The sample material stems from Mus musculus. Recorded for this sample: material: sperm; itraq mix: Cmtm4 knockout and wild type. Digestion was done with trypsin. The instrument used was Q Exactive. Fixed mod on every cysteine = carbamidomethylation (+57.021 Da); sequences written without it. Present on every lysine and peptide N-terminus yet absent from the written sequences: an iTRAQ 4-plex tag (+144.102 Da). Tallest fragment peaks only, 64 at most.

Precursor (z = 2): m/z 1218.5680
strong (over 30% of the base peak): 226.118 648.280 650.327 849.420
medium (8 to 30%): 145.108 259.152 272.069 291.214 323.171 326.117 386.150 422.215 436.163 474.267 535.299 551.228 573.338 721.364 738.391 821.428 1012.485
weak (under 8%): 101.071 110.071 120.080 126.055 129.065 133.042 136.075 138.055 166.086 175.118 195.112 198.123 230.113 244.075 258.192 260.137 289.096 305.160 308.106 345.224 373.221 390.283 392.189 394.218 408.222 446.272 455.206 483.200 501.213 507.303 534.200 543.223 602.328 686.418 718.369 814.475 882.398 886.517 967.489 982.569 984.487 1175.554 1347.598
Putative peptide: NYLDAQYYGDIGIGTPPQCF, high, 99%
Formula: C108[13C]3H158N25[15N]O34S; Theoretical neutral mass: 2435.1225 Da; Share of listed intensity explained: 73%; Bonds covered: 13 of 19; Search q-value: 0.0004; Protein match: Cathepsin D (Ctsd, P18242); Residues: 73-92; Taxon: Mus musculus
Peak assignments:
y5: 648.280
b4: 650.327
int(PQ): 226.118
b6: 849.420
y4: 551.228
b5: 721.364
b3: 535.299
b2: 422.215
y2: 326.117
int(PPQ): 323.171
b1: 259.152
y3-H2O: 436.163
b7: 1012.485
int(PQC): 386.150
tag ion: 145.108
a6: 821.428
int(PPQC): 483.200
immonium Y: 136.075
a3: 507.303
y4-NH3: 534.200
b10: 1347.598
int(PP): 195.112
immonium F: 120.080
immonium C(cam): 133.042
int(PQ-CO): 198.123
b8: 1175.554
int(QC): 289.096
a7: 984.487
y2-H2O: 308.106
a2: 394.218
y1: 166.086
immonium Q: 101.071